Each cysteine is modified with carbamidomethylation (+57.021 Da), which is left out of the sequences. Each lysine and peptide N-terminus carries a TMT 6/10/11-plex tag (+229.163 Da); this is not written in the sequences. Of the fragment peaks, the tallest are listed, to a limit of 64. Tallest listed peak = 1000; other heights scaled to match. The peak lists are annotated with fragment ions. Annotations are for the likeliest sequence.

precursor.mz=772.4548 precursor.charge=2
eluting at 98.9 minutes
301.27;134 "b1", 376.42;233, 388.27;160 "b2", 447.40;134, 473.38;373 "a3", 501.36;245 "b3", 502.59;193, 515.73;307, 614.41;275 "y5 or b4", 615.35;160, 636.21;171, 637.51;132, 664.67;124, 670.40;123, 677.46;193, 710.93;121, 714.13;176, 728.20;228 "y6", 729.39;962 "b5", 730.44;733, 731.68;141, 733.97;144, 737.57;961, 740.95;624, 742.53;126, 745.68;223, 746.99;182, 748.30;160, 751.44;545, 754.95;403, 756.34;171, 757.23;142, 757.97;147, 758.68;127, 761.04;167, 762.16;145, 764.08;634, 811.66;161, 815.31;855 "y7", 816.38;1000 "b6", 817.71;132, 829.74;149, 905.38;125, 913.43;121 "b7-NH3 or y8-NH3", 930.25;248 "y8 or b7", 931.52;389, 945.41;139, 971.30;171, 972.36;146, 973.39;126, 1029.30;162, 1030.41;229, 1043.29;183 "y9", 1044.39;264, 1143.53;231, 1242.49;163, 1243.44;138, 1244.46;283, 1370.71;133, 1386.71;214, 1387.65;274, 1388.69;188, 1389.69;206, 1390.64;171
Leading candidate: ASLLDSNVLVQR
Probability: 0.99
Modifications: only the fixed ones; Intensity explained: 28%; Cleavages seen: 5 of 11; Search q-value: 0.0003; Protein match: Protein DOP1B (DOP1B, Q9Y3R5); Taxon: Homo sapiens; Neutral mass: 1542.895 Da; Order not fixed by the main ion series: L4-D5, N7-R12

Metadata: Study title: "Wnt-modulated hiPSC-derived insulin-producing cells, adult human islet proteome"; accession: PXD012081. Source organism: Homo sapiens. The digest was prepared with trypsin. The mass spectrometer used was Orbitrap Fusion, with CID as the fragmentation method. Expect fragment mass errors of up to 0.5 m/z.